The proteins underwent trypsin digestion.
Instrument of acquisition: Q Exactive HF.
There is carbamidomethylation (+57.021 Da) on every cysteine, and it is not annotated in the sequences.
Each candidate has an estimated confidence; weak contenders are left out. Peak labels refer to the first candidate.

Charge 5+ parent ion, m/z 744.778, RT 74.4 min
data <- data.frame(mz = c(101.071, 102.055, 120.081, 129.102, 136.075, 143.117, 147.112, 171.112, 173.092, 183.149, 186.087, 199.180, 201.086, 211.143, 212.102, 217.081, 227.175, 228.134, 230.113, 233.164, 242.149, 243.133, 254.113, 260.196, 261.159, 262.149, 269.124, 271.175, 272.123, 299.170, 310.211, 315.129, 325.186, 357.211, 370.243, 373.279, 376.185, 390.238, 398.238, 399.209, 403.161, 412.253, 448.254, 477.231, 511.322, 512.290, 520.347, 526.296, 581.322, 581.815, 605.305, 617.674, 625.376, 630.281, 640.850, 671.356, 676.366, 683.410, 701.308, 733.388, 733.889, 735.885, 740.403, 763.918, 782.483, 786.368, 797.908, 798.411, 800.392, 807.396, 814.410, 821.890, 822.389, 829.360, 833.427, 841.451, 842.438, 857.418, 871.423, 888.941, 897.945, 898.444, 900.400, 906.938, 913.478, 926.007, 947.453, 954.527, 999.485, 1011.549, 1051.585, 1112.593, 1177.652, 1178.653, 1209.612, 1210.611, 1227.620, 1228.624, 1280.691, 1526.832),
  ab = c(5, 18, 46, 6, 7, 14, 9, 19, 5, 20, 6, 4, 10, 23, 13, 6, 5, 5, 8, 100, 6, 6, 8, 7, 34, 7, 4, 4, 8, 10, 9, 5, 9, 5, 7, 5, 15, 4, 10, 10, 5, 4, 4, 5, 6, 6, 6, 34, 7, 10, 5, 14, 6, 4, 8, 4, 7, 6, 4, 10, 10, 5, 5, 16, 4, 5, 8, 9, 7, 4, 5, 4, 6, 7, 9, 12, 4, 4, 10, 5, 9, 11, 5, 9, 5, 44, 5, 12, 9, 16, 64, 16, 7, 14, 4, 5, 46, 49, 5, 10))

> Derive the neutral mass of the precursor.
3718.854 Da = 5 × (m/z − 1.00728).

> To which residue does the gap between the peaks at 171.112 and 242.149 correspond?
The spacing comes out at 71.037. That corresponds to alanine (A), residue mass 71.037.

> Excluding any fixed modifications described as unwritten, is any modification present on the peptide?
None to report.

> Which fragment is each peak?
101.07 -> imm Q, 102.06 -> imm E, 143.12 -> a2, 171.11 -> b2, 228.13 -> int AGV, 242.15 -> b3, 254.11 -> int AEA-H2O, 262.15 -> y2, 271.18 -> a4, 272.12 -> int AEA, 299.17 -> b4, 315.13 -> int AQD, 370.24 -> a5, 398.24 -> b5, 399.21 -> y3, 403.16 -> int LCE, 511.32 -> b6, 512.29 -> y4, 526.30 -> y9++, 581.32 -> y10-H2O++, 581.82 -> y10-NH3++, 625.38 -> y5, 640.85 -> y11++, 671.36 -> b7, 676.37 -> y12++, 733.39 -> y13++, 733.89 -> y13++ isotope, 740.40 -> y6, 797.91 -> y14++, 798.41 -> y14++ isotope, 800.39 -> b8, 833.43 -> y15++, 841.45 -> y7, 871.42 -> b17++, 888.94 -> y16-H2O++, 897.95 -> y16++, 898.44 -> y16++ isotope, 906.94 -> b18++, 913.48 -> b9, 954.53 -> y8, 1051.59 -> y9, 1280.69 -> y11

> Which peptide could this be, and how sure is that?
VAAGVLCELAQDKEGAEAIEAENATQPLTDLLHSR [almost certain, 99%]

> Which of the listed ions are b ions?
b2, b3, b4, b5, b6, b7, b8, b9, b17 and b18.

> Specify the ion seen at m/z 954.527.
At m/z 954.527: y8, corresponding to the last 8 residues (LTDLLHSR), charge 1+.